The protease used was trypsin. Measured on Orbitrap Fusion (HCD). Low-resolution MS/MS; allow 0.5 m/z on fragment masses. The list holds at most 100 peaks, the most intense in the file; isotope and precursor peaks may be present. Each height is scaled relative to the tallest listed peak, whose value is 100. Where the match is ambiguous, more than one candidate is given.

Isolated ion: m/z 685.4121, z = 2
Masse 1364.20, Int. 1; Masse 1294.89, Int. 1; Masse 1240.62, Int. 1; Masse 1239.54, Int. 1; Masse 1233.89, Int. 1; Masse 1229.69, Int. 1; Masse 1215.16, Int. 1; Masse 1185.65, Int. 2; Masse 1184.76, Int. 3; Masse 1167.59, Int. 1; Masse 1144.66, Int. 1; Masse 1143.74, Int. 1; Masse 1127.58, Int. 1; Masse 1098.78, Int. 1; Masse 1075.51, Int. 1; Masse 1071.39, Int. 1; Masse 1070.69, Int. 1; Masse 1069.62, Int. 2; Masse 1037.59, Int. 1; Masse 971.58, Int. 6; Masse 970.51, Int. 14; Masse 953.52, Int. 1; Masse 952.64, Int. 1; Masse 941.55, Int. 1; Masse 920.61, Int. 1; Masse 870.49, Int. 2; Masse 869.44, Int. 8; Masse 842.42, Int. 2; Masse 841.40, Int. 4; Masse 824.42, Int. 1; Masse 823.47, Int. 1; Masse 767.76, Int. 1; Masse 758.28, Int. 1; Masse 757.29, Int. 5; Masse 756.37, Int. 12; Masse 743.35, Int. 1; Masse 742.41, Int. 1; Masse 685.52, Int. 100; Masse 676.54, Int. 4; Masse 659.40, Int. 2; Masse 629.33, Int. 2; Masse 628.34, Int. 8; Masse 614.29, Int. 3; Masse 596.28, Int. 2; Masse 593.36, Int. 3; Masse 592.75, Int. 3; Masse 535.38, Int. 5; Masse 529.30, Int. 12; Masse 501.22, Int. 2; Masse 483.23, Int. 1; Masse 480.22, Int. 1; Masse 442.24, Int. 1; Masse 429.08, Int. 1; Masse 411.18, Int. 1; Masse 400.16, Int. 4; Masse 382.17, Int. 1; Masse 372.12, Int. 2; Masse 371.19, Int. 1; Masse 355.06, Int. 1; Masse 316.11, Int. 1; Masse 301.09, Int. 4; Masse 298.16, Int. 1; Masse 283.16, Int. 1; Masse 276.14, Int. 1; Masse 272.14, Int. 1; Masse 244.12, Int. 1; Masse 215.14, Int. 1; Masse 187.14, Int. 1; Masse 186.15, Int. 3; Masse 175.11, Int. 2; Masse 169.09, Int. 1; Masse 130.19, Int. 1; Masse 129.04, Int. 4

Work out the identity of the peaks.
{"175.11": "y1 +R", "276.14": "y2 +T", "529.30": "y5 +PVG", "628.34": "y6 +V", "756.37": "y7 +K", "869.44": "y8 +I", "970.51": "y9 +T", "1069.62": "y10 +V", "535.38": "y10 2+", "1184.76": "y11 +D", "592.75": "y11 2+", "186.15": "b2 +GK", "301.09": "b3 +D", "400.16": "b4 +V", "501.22": "b5 +T", "614.29": "b6 +I", "742.41": "b7 +K", "841.40": "b8 +V", "1037.59": "b10 +PV", "316.11": "y3-NH3", "952.64": "y9-H2O", "953.52": "y9-NH3", "169.09": "b2-NH3", "283.16": "b3-H2O", "382.17": "b4-H2O", "483.23": "b5-H2O", "596.28": "b6-H2O", "823.47": "b8-H2O", "920.61": "b9-H2O", "372.12": "a4", "676.54": "p-H2O 2+", "629.33": "y6 iso1", "743.35": "b7 iso1", "757.29": "y7 iso1", "842.42": "b8 iso1", "870.49": "y8 iso1", "971.58": "y9 iso1", "1070.69": "y10 iso1", "1185.65": "y11 iso1"}

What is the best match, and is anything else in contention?
GKDVTIKVPVGTR (confident, 99%)

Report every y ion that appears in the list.
y1, y2, y5, y6, y7, y8, y9, y10 and y11.

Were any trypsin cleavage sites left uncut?
Missed after K2 and K7; count 2.